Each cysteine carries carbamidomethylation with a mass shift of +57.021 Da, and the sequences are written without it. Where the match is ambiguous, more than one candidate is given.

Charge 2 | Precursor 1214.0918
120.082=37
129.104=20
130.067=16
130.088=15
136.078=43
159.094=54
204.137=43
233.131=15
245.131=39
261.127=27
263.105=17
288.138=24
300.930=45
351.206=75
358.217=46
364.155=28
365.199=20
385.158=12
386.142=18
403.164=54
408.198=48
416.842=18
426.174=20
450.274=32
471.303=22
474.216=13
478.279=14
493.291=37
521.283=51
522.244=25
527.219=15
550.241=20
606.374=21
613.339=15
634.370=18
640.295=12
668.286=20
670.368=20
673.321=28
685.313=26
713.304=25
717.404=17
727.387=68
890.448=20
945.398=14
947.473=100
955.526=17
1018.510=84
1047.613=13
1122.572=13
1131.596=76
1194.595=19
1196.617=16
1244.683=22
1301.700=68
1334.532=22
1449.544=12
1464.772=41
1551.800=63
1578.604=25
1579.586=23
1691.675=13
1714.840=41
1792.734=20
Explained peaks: 204.14 [y2], 351.21 [y3], 450.27 [y4], 613.34 [y5], 670.37 [y6], 727.39 [y7], 890.45 [y8], 947.47 [y9], 1018.51 [y10], 1131.60 [y11], 1244.68 [y12], 1301.70 [y13], 1464.77 [y14], 1551.80 [y15], 288.14 [b2], 403.16 [b3], 550.24 [b4], 713.30 [b5], 129.10 [y1-H2O], 130.09 [y1-NH3], 385.16 [b3-H2O], 945.40 [b7-H2O], 522.24 [a4], 263.11 [DF internal], 364.16 [TDF internal], 527.22 [TDFY internal], 120.08 [Imm-F], 136.08 [Imm-Y], 159.09 [Imm-W]
Top candidate: WTDFYYSYGLLAGYGGYVFGK
Match confidence: near certain
Modified residues: none
Calculated monoisotopic mass: 2426.1259 Da
Precursor mass error: +17.8 ppm
Bond coverage: 18 of 20
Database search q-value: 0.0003

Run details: Recorded for this sample: material: bacterial cells; medium: meat simulation medium; time: exponential growth phase. The protein sample was treated with trypsin for digestion. The instrument in this experiment was Q Exactive HF-X; ions were fragmented by HCD.